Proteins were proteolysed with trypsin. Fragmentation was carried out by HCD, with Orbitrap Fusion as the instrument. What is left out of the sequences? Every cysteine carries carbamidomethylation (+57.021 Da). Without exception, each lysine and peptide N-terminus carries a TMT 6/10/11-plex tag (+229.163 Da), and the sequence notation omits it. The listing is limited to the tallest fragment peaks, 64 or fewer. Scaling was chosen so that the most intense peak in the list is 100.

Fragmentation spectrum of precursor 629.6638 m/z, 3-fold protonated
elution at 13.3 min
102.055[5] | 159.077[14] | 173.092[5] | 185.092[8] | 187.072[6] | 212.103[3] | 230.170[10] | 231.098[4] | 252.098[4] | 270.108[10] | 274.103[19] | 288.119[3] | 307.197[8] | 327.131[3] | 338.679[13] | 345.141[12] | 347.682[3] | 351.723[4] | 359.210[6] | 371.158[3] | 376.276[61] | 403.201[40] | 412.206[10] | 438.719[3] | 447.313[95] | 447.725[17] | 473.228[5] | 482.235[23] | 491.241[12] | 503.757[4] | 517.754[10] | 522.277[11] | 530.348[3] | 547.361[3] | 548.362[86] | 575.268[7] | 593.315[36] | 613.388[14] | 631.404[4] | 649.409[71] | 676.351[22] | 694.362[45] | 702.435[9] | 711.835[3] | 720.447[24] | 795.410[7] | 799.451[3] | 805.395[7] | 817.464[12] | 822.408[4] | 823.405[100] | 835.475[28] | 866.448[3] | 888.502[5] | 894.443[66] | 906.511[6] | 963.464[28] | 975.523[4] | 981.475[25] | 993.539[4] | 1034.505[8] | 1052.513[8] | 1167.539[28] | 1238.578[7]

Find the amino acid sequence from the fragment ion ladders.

Precursor at m/z 629.6638 and 3+, hence neutral mass 1885.970 Da.

Reading the y ions from the C-terminus, with water plus a proton (19.018) as the start:
y1 376.276: +357.258 = K(+229.16)
y2 447.313: +71.037 = A
y3 548.362: +101.049 = T
y4 649.409: +101.047 = T
y5 720.447: +71.038 = A
y6 835.475: +115.028 = D
y7 906.511: +71.036 = A
y8 993.539: +87.028 = S
The gap from the last y ion to the whole peptide (MH+) is 893.44, which corresponds to a stretch of undetermined residues

Beginning at a proton (1.007), read the b ions from the N-terminus:
b1 359.210: +358.203 = E with the terminal +229.16
b2 522.277: +163.067 = Y
b3 593.315: +71.038 = A
b4 694.362: +101.047 = T
b5 823.405: +129.043 = E
b6 894.443: +71.038 = A
b7 981.475: +87.032 = S
b8 1052.513: +71.038 = A
b9 1167.539: +115.026 = D
b10 1238.578: +71.039 = A

EYATEASADATTAK matches; calculated mass 1885.967 Da.

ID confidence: 99%
Identified fragments: 376.276 (y1), 447.313 (y2), 548.362 (y3), 649.409 (y4), 720.447 (y5), 835.475 (y6), 906.511 (y7), 993.539 (y8), 359.210 (b1), 522.277 (b2), 593.315 (b3), 694.362 (b4), 823.405 (b5), 894.443 (b6), 981.475 (b7), 1052.513 (b8), 1167.539 (b9), 1238.578 (b10), 530.348 (y3-H2O), 631.404 (y4-H2O), 702.435 (y5-H2O), 351.723 (y5-H2O²⁺), 817.464 (y6-H2O), 888.502 (y7-H2O), 676.351 (b4-H2O), 805.395 (b5-H2O), 963.464 (b7-H2O), 1034.505 (b8-H2O), 795.410 (a5), 866.448 (a6), 159.077 (internal AS), 173.092 (internal AT), 187.072 (internal AD), 231.098 (internal TE), 270.108 (internal EAS-H2O), 274.103 (internal SAD), 288.119 (internal EAS), 345.141 (internal ASAD), 102.055 (imm. E), 230.170 (whole tag)